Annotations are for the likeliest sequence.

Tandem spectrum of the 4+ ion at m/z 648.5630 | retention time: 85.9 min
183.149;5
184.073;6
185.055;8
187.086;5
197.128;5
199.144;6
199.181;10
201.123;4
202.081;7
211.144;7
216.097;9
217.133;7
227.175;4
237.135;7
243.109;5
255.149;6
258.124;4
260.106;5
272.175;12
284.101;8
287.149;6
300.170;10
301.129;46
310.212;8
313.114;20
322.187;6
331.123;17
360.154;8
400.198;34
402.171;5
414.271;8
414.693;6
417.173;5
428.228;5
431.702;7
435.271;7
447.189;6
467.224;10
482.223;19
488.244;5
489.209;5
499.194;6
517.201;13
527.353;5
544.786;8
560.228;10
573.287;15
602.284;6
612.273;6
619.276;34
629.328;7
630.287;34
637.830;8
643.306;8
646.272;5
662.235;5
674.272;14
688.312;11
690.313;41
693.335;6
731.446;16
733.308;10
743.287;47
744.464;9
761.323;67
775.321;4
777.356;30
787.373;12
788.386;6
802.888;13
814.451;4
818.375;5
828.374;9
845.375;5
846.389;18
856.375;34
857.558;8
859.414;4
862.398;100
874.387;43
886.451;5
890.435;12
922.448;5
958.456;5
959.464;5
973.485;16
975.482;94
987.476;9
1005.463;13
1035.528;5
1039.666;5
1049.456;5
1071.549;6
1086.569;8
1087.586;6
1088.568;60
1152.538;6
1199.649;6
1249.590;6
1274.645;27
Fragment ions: 184.073 is int(GGS-H2O), 199.181 is int(LL-CO), 201.123 is int(SL), 202.081 is int(GGS), 216.097 is int(SQ), 227.175 is int(LL), 237.135 is int(HV), 260.106 is int(VC[Carbamidomethyl]), 272.175 is int(WL-CO), 300.170 is int(WL), 301.129 is b2, 313.114 is int(N[Deamidated]SQ-H2O), 322.187 is y2, 331.123 is int(N[Deamidated]SQ), 400.198 is b3, 428.228 is int(QWL), 431.702 is y7++, 482.223 is y3, 488.244 is y8++, 517.201 is int(N[Deamidated]SQW), 544.786 is y9++, 560.228 is b4, 573.287 is y14+++, 619.276 is y4, 637.830 is y10++, 646.272 is a6, 674.272 is b6, 690.313 is y5, 743.287 is b7-H2O, 802.888 is y13++, 845.375 is y7-NH3, 846.389 is a8, 856.375 is b8-H2O, 862.398 is y7, 874.387 is b8, 958.456 is y8-NH3, 959.464 is y8-NH3 isotope, 975.482 is y8, 987.476 is b9, 1071.549 is y9-NH3, 1088.568 is y9, 1274.645 is y10
Shortlist: {"YHVC[Carbamidomethyl]GGSLLN[Deamidated]SQWLLTAAHC[Carbamidomethyl]FR": 0.80, "YHVC[Carbamidomethyl]GGSLLNSQ[Deamidated]WLLTAAHC[Carbamidomethyl]FR": 0.20}
Positional isomers that this scan does not fully resolve.
Neutral mass: 2590.223 Da

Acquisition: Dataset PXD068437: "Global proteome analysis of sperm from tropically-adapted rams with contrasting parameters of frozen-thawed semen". Species sampled: Ovis aries. The sample: strain: hair sheep. Peptides were generated by digestion with trypsin. Run on Q Exactive Plus.